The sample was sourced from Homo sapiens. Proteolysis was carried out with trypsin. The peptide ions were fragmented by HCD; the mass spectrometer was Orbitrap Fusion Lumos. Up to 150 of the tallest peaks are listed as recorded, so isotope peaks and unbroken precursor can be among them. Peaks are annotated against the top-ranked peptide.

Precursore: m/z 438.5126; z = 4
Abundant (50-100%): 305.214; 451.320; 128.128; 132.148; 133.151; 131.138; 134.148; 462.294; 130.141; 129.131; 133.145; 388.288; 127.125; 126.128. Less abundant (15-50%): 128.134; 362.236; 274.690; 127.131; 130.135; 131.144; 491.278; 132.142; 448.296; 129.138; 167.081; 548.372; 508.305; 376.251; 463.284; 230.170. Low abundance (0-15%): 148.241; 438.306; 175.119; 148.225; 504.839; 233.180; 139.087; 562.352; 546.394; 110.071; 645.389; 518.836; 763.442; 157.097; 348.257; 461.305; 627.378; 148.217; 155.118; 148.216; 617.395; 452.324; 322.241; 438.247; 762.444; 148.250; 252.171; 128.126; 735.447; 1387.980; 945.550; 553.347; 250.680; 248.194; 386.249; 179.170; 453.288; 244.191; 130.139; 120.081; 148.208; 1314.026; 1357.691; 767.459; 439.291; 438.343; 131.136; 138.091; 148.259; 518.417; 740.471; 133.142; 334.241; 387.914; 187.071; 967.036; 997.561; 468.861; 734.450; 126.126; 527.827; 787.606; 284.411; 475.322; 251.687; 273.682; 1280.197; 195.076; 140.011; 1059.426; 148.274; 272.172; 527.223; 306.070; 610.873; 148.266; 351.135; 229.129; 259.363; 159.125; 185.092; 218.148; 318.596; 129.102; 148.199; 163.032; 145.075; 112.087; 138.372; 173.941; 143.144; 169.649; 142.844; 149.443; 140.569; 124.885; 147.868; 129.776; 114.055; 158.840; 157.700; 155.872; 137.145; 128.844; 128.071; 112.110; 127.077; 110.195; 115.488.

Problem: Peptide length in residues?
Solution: Length: 7 residues.

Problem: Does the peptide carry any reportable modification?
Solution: Yes, the peptide is modified: a TMTpro tag on the N-terminus, a TMTpro tag on K4, phosphorylation on S5 and a TMTpro tag on K7.

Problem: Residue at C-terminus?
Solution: K (lysine).

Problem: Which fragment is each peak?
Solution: 126.13 [reporter ion] | 126.13 [reporter ion] | 127.13 [reporter ion] | 127.13 [reporter ion] | 128.13 [reporter ion] | 128.13 [reporter ion] | 128.13 [reporter ion] | 129.13 [reporter ion] | 129.14 [reporter ion] | 130.14 [reporter ion] | 130.14 [reporter ion] | 130.14 [reporter ion] | 131.14 [reporter ion] | 131.14 [reporter ion] | 131.14 [reporter ion] | 132.14 [reporter ion] | 132.15 [reporter ion] | 133.14 [reporter ion] | 133.15 [reporter ion] | 133.15 [reporter ion] | 134.15 [reporter ion] | 274.69 [y2++] | 305.21 [cleaved tag] | 334.24 [a1] | 362.24 [b1] | 451.32 [y1] | 452.32 [y1 M+1] | 463.28 [a2] | 491.28 [b2] | 518.84 [b4++] | 548.37 [y2] | 553.35 [b5-H3PO4++] | 617.40 [y3-H3PO4]

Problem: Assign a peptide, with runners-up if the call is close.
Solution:
#1 (tmtpro)-GELK(tmtpro)S(ph)PK(tmtpro): 99%

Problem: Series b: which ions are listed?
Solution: b1, b2 and b4.

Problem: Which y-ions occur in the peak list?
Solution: y1 and y2.